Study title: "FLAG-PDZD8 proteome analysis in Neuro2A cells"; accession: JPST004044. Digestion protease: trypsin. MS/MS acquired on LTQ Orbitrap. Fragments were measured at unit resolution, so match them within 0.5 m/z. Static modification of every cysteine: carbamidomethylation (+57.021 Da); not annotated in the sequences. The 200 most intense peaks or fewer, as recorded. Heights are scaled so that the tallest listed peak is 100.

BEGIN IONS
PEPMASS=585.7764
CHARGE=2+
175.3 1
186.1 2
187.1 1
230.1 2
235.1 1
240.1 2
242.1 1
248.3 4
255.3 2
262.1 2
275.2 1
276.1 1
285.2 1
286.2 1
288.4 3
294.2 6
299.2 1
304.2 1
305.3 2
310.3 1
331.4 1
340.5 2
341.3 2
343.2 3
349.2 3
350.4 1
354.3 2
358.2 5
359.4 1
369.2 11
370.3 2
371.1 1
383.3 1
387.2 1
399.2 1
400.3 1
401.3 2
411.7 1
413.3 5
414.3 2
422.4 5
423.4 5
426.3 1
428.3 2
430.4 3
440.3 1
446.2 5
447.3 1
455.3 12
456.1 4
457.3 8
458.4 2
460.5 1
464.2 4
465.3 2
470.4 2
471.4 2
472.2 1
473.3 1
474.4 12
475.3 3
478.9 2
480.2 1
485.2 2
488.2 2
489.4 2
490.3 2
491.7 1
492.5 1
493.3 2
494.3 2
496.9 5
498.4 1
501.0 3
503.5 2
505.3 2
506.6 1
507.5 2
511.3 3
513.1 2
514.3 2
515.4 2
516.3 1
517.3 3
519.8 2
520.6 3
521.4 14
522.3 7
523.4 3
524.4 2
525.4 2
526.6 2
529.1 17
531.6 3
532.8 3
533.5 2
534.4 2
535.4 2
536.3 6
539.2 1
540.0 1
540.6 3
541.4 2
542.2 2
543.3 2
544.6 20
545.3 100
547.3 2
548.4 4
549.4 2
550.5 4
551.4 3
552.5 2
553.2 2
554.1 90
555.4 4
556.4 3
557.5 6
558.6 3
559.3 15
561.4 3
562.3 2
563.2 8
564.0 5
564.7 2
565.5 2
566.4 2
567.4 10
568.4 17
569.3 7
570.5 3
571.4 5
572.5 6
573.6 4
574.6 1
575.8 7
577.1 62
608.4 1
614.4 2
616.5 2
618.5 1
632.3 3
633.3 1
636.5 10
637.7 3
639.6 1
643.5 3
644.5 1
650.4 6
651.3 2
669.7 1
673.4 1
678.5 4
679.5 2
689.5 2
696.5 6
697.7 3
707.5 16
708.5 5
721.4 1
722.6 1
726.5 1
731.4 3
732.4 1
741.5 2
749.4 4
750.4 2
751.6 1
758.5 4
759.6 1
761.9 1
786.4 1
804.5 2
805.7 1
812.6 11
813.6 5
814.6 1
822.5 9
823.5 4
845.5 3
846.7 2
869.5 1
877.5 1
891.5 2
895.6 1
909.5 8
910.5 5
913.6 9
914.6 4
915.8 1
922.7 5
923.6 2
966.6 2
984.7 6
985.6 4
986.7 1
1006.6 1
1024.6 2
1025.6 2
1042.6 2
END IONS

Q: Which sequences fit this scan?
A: GGFSDADVKM(+15.99)K
P(correct): 99%

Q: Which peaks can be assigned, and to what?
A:
577.1	precursor-H2O 2+
529.1	y9 2+
707.5	y6
521.4	y4
455.3	y8 2+
636.5	y5
822.5	y7
909.5	y8
522.3	y4 M+1
294.2	y2
650.4	b7
446.2	b5-H2O
708.5	y6 M+1
422.4	y3
910.5	y8 M+1
749.4	b8
823.5	y7 M+1
464.2	b5
349.2	b4
517.3	b6-H2O
731.4	b8-H2O
632.3	b7-H2O
535.4	b6
750.4	b8 M+1
1024.6	b10
262.1	b3
651.3	b7 M+1
1025.6	b10 M+1
732.4	b8-H2O M+1
447.3	b5-H2O M+1
350.4	b4 M+1